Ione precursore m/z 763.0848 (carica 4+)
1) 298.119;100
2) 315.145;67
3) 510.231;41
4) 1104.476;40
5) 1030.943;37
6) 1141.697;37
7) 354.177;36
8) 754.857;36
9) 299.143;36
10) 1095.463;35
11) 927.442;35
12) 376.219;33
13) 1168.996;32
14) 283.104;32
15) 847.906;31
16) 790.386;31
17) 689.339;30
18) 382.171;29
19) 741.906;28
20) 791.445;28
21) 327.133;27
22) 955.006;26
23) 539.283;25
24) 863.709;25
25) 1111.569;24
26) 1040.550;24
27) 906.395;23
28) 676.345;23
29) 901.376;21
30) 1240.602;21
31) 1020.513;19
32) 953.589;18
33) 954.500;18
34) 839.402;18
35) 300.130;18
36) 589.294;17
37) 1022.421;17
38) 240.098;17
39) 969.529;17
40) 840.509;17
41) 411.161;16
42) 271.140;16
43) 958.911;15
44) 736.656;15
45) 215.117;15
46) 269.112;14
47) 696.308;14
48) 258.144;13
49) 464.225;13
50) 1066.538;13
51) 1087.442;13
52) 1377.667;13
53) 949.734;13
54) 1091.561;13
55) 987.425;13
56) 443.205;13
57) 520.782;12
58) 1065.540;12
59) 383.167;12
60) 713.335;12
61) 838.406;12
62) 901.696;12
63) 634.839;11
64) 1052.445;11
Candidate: WQQGNVFSC(+305.07)SVMHEALHNHYTQK
P(correct): 90%
Theoretical neutral mass: 3048.3065 Da
Bond coverage: 14 of 22
Fragment annotation: 376.219: y(3), 539.283: y(4), 676.345: y(5), 790.386: y(6), 927.442: y(7), 464.225: y(7)^2, 1111.569: y(9), 1240.602: y(10), 1377.667: y(11), 689.339: y(11)^2, 754.857: y(12)^2, 847.906: y(14)^2, 1095.463: y(16)^2, 1168.996: y(17)^2, 315.145: b(2), 443.205: b(3), 713.335: b(6), 258.144: y(2)-NH3, 839.402: y(14)-NH3^2, 298.119: b(2)-NH3, 696.308: b(6)-NH3, 271.140: int(GNV), 300.130: int(QGN)

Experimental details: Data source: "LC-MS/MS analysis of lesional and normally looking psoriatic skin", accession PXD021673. The sample was prepared from Homo sapiens. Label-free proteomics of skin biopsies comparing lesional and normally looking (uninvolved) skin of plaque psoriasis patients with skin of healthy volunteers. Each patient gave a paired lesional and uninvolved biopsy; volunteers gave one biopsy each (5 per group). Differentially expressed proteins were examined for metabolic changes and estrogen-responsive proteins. Experimental condition: material: healthy skin; clinical group: healthy volunteer. Enzyme: trypsin. Setup: Q Exactive, HCD.